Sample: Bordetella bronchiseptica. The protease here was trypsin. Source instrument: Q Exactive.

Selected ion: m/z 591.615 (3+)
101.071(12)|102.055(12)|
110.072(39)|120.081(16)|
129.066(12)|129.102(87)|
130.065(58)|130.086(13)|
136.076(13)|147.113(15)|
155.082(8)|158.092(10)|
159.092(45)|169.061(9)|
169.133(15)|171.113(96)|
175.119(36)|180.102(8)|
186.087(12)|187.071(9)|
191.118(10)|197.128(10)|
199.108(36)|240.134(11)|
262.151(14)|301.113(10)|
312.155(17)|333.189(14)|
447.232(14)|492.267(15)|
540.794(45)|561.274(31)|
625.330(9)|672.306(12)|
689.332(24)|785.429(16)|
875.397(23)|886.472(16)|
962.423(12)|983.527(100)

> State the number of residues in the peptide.
The peptide has 16 residues.

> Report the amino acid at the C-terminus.
Arginine, R.

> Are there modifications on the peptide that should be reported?
The answer is no.

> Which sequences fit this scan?
GQKPVDWSGEQNNASR [0.99]

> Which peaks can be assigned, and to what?
  175.12 y(1) +R
  262.15 y(2) +S
  333.19 y(3) +A
  447.23 y(4) +N
  561.27 y(5) +N
  689.33 y(6) +Q
  875.40 y(8) +GE
  962.42 y(9) +S
  186.09 b(2) +GQ
  625.33 b(6)
  672.31 y(6)-NH3
  169.06 b(2)-NH3
  158.09 a(2)
  312.16 int PVD
  101.07 imm Q
  102.06 imm E
  159.09 imm W